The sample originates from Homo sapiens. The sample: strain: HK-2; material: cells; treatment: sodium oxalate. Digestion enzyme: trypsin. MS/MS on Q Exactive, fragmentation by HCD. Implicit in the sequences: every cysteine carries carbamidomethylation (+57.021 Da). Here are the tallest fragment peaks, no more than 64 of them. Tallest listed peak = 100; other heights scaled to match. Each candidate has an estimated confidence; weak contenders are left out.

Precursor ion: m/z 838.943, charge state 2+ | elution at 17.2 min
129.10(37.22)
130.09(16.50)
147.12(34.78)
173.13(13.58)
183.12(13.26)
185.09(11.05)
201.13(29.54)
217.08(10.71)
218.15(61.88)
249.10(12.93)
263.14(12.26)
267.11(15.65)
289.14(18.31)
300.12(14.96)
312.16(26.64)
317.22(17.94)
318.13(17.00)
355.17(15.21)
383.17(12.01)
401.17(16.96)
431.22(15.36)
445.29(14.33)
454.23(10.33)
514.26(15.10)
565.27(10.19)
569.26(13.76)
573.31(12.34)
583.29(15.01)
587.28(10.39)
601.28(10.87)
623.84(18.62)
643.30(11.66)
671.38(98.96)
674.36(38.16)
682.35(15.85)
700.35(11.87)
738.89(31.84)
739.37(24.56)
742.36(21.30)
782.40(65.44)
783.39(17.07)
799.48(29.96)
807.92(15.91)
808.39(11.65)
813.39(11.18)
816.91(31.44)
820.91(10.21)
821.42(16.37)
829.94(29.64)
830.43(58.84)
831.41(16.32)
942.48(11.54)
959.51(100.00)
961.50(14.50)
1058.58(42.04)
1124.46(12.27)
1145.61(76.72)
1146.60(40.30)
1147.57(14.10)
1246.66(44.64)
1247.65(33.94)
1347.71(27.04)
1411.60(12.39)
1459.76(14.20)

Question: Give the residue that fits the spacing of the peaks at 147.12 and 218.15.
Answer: That is a gap of 71.03, so it matches alanine (A) (residue mass 71.04).

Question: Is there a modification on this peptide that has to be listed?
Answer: No, none.

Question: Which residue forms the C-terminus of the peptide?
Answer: Lysine, i.e. K.

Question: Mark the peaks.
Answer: y1 +K = 147.12 | y2 +A = 218.15 | y3 +V = 317.22 | y4 +Q = 445.29 | y6 +PE = 671.38 | y7 +K = 799.48 | y8 +C = 959.51 | y9 +V = 1058.58 | y10 +S = 1145.61 | y10++ = 573.31 | y11 +T = 1246.66 | y11++ = 623.84 | y12 +T = 1347.71 | y12++ = 674.36 | y13++ +E = 738.89 | y14++ +S = 782.40 | b2 +IS = 201.13 | b4 +ET = 431.22 | y1-H2O = 129.10 | y1-NH3 = 130.09 | y8-NH3 = 942.48 | b2-H2O = 183.12 | b3-H2O = 312.16 | b5-H2O = 514.26 | b6-H2O = 601.28 | b7-H2O = 700.35 | a2 = 173.13 | p-H2O++ = 829.94 | p-NH3++ = 830.43 | SE internal = 217.08 | CK internal = 289.14 | SET-H2O internal = 300.12 | SET internal = 318.13 | PEQ internal = 355.17

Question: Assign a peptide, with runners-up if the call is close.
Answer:
1. ISETTSVCKPEQVAK (prob. 99%)

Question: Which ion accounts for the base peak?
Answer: m/z 959.51 is labelled y8, which refers to the last 8 residues (CKPEQVAK), charge 1+.

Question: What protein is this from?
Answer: 3-ketodihydrosphingosine reductase (KDSR, Q06136), residues 238 to 252.

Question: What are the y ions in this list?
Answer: y1, y2, y3, y4, y6, y7, y8, y9, y10, y11, y12, y13 and y14.

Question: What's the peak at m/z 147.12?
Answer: At m/z 147.12 the ion is y1, which denotes the last residue (K), charge 1+.